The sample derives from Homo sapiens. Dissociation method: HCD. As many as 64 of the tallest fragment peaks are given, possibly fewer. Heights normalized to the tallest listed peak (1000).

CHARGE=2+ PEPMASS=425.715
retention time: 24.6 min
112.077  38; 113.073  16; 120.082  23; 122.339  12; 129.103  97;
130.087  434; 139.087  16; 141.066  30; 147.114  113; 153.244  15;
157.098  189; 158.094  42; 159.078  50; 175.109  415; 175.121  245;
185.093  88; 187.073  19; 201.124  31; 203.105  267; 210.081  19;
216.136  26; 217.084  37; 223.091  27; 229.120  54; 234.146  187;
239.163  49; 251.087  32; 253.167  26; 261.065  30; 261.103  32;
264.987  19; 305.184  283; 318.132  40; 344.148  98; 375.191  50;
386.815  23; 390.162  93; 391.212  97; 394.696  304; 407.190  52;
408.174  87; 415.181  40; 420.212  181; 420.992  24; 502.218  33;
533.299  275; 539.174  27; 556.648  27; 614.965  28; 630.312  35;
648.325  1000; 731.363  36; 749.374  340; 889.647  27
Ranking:
1. TTDLDASK 0.99
PTMs: none | Calculated mass: 849.4080 Da | Bond coverage: 7 of 7 | Order taken from the database: none
Marked peaks:
147.114: y1
234.146: y2
305.184: y3
420.212: y4
533.299: y5
648.325: y6
749.374: y7
375.191: y7^2
203.105: b2
318.132: b3
129.103: y1-H2O
130.087: y1-NH3
216.136: y2-H2O
630.312: y6-H2O
731.363: y7-H2O
185.093: b2-H2O
175.109: a2
141.066: AS-H2O internal
159.078: AS internal
187.073: DA internal
201.124: DL-CO internal
217.084: TD internal
229.120: DL internal
344.148: DLD internal